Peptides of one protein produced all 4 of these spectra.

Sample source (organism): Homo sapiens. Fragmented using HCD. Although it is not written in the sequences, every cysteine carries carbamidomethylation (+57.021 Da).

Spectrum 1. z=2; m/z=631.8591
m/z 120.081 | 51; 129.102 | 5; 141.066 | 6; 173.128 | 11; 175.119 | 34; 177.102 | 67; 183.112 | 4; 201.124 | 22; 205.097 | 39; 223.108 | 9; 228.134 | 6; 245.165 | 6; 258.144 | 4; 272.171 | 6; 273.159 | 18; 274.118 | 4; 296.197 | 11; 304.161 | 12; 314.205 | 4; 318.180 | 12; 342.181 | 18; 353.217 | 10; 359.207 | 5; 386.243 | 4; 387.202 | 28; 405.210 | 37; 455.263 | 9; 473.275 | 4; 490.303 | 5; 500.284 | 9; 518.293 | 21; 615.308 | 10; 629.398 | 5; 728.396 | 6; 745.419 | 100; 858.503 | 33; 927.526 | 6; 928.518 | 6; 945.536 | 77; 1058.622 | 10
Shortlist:
#1 GFISLLNLTER (0.99)
Marked peaks:
175.12	y1
304.16	y2
945.54	y8
473.28	y8^2
1058.62	y9
205.10	b2
318.18	b3
405.21	b4
518.29	b5
745.42	b7
858.50	b8
615.31	y5-NH3
927.53	y8-H2O
928.52	y8-NH3
387.20	b4-H2O
500.28	b5-H2O
728.40	b7-NH3
177.10	a2
490.30	a5
173.13	internal IS-CO
183.11	internal IS-H2O
201.12	internal IS
228.13	internal LN
296.20	internal ISL-H2O
314.21	internal ISL
120.08	imm. F

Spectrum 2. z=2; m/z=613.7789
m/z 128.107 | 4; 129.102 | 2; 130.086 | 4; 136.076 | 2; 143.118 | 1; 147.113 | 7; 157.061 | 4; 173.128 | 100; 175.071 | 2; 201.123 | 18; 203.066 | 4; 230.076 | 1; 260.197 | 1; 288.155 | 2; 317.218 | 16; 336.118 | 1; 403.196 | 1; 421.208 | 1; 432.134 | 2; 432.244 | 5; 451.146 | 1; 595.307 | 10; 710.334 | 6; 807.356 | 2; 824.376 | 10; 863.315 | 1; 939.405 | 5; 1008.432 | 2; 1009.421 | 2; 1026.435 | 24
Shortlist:
#1 SLSDNDYDGIK (0.99)
Marked peaks:
147.11	y1
260.20	y2
317.22	y3
432.24	y4
595.31	y5
710.33	y6
824.38	y7
939.41	y8
1026.44	y9
201.12	b2
288.16	b3
129.10	y1-H2O
130.09	y1-NH3
807.36	y7-NH3
1008.43	y9-H2O
173.13	a2
175.07	internal SD-CO
203.07	internal SD
230.08	internal DN
336.12	internal YDG
432.13	internal SDND
451.15	internal DYDG
136.08	imm. Y

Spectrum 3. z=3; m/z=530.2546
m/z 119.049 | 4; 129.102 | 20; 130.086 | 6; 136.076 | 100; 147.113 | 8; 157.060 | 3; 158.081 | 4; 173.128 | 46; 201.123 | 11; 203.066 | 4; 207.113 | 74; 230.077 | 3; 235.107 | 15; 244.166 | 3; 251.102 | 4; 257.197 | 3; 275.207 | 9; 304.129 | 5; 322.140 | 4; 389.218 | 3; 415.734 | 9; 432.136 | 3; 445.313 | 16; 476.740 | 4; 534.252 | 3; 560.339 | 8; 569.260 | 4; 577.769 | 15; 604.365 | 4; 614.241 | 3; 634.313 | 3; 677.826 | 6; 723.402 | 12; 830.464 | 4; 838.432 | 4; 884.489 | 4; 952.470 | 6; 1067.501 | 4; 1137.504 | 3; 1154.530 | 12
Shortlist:
#1 AYSLSDNDYDGIKK (0.99)
Marked peaks:
147.11	y1
275.21	y2
445.31	y4
560.34	y5
723.40	y6
838.43	y7
952.47	y8
476.74	y8^2
1067.50	y9
534.25	y9^2
1154.53	y10
577.77	y10^2
634.31	y11^2
677.83	y12^2
235.11	b2
322.14	b3
129.10	y1-H2O
130.09	y1-NH3
257.20	y2-H2O
1137.50	y10-NH3
569.26	y10-NH3^2
304.13	b3-H2O
207.11	a2
173.13	internal SL-CO
201.12	internal SL
203.07	internal SD
230.08	internal DN
251.10	internal YS
432.14	internal SDND
136.08	imm. Y

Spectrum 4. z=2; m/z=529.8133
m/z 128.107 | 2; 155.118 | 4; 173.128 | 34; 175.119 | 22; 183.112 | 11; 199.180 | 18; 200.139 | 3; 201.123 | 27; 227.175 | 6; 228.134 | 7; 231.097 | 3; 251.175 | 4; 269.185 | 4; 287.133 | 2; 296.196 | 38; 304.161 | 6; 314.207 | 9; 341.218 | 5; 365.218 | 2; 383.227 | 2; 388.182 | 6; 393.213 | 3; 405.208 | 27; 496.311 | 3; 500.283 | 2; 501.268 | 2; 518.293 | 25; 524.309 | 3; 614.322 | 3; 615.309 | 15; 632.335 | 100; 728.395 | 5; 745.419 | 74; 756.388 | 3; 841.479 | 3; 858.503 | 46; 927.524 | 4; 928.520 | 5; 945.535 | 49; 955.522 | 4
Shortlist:
#1 ISLLNLTER (0.99)
Marked peaks:
175.12	y1
304.16	y2
405.21	y3
518.29	y4
632.34	y5
745.42	y6
858.50	y7
945.54	y8
201.12	b2
314.21	b3
287.13	y2-NH3
388.18	y3-NH3
500.28	y4-H2O
501.27	y4-NH3
614.32	y5-H2O
615.31	y5-NH3
728.40	y6-NH3
841.48	y7-NH3
927.52	y8-H2O
183.11	b2-H2O
296.20	b3-H2O
524.31	b5-NH3
173.13	a2
199.18	internal LL-CO
200.14	internal LN-CO
227.18	internal LL
228.13	internal LN
231.10	internal TE
341.22	internal LLN
928.52	y8-H2O isotope

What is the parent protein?
BRCA2 and CDKN1A-interacting protein (BCCIP, Q9P287).

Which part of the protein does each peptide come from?
AYSLSDNDYDGIKK (63-76), SLSDNDYDGIK (65-75), GFISLLNLTER (126-136), ISLLNLTER (128-136).

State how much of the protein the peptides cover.
25 of 314 residues (8%).